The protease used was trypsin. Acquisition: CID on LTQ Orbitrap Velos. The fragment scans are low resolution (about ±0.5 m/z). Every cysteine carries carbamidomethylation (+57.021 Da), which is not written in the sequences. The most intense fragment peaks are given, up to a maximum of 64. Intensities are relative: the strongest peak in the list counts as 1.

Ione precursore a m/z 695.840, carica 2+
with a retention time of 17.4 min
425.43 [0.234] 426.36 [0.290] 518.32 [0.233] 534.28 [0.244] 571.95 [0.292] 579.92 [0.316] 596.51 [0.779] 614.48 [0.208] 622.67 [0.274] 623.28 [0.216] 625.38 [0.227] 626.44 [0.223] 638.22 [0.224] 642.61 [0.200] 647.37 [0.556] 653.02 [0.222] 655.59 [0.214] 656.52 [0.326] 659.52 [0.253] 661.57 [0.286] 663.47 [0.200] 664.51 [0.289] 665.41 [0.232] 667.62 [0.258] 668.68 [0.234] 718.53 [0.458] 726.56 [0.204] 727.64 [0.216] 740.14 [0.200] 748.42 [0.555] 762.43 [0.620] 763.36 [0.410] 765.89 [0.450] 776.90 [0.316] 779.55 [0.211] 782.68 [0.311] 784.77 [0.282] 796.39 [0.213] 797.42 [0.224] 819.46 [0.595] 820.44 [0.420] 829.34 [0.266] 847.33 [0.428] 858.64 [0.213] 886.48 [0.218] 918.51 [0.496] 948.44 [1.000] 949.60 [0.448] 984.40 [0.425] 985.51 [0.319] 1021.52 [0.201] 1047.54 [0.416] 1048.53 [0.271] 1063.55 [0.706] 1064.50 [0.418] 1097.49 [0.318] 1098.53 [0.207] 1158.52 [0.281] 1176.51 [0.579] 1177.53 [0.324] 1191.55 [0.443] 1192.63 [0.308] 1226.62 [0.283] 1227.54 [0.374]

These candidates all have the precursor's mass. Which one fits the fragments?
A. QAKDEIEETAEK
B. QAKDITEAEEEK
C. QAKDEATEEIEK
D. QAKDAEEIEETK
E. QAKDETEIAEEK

It is C, QAKDEATEEIEK. Number of matched b and y ions: 7 for A, 6 for B, 10 for C, 7 for D and 8 for E.

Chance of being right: 99%
Labelled peaks: y4 = 518.32; y5 = 647.37; y6 = 748.42; y7 = 819.46; y8 = 948.44; y9 = 1063.55; y10 = 1191.55; y10^2+ = 596.51; b6-H2O = 625.38; b11-H2O = 1226.62; y8 isotope = 949.60; y9 isotope = 1064.50; y10 isotope = 1192.63